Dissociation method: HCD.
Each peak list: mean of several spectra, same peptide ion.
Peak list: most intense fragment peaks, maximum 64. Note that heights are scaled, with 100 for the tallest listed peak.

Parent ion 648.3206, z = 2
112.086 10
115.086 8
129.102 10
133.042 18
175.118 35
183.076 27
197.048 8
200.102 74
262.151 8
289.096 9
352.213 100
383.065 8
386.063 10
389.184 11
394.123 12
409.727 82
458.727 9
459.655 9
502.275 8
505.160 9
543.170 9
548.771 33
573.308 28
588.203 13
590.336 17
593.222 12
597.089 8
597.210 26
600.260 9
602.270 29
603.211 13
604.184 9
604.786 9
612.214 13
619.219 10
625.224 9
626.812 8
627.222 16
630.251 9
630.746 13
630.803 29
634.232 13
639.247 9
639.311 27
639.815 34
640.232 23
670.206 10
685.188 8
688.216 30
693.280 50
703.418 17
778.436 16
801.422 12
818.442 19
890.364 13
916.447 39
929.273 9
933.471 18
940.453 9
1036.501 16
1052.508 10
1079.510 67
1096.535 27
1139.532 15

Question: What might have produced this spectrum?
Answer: AQYDDIATRSR (confidence 99%)

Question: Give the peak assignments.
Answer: imm. R-NH3 (112.09) | y1 (175.12) | b2-NH3 (183.08) | b2 (200.10) | y2 (262.15) | y6²⁺ (352.21) | internal YDD (394.12) | y7²⁺ (409.73) | y8-NH3²⁺ (458.73) | y4-NH3 (502.28) | y9²⁺ (548.77) | y5-NH3 (573.31) | y5 (590.34) | b5 (593.22) | parent-H2O²⁺ (639.31) | parent-H2O²⁺ 13C (639.82) | y6 (703.42) | y7-NH3 (801.42) | y7 (818.44) | y8-NH3 (916.45) | y8 (933.47) | y9-NH3 (1079.51) | y9 (1096.54)

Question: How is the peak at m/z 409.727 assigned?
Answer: m/z 409.727 is assigned as y7²⁺, that is, the last 7 residues (DIATRSR), charge 2+.

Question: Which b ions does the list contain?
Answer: b2 and b5.

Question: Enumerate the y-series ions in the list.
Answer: y1, y2, y5, y6, y7, y8 and y9.